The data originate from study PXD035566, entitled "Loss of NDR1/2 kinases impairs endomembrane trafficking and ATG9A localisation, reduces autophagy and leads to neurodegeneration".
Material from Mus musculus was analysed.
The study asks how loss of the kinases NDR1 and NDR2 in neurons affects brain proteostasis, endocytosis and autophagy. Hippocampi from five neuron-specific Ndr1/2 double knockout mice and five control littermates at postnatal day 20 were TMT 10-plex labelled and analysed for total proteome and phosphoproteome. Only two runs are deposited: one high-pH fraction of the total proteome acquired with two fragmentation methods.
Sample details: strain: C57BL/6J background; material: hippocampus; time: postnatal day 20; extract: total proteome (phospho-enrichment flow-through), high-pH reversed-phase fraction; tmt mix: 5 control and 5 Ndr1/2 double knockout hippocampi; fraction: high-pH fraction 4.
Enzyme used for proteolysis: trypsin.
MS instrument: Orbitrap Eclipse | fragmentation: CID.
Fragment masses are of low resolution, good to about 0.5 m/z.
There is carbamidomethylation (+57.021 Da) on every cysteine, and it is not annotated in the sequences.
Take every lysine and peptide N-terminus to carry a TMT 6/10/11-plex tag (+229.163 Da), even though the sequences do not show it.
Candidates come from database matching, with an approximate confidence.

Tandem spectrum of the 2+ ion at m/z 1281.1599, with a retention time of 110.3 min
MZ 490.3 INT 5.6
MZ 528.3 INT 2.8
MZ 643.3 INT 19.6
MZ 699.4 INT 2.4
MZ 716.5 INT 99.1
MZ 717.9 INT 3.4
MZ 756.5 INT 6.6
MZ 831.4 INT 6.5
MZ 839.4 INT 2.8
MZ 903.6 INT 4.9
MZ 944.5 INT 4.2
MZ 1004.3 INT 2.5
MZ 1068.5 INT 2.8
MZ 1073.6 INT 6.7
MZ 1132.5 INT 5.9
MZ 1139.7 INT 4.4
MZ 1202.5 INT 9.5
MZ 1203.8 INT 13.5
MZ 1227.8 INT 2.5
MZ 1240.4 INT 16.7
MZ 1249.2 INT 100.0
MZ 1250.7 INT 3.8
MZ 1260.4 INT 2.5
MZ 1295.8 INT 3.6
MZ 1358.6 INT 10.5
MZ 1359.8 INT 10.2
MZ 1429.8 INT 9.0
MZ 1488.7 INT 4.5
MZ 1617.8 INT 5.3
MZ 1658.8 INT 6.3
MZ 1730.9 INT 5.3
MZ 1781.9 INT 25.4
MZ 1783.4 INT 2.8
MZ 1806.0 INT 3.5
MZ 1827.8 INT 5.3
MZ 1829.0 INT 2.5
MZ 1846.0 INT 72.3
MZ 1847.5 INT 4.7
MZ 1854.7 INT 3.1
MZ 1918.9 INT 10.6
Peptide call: NIADLM(+15.99)TQAGVEELDPENK
Chance of being right: 0.99
PTMs: oxidation on M6
Theoretical neutral mass: 2560.3096 Da
Precursor mass error: -1.7 ppm
Matched intensity: 62%
Bond coverage: 14 of 18
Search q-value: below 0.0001
Protein match: Heat shock factor-binding protein 1 (Hsbp1, Q9CQZ1)
Protein's organism: Mus musculus
Observed mass: 2560.305 Da
Peak identities:
mz,ion
490.3,y2
716.5,y4
831.4,y5
944.5,y6
1073.6,y7
1202.5,y8
1358.6,y10
1429.8,y11
1658.8,y13
1806.0,y14
1918.9,y15
528.3,b3
643.3,b4
756.5,b5
1004.3,b7
1132.5,b8
1203.8,b9
1260.4,b10
1488.7,b12
1617.8,b13
1730.9,b14
1846.0,b15
699.4,y4-NH3
1827.8,b15-H2O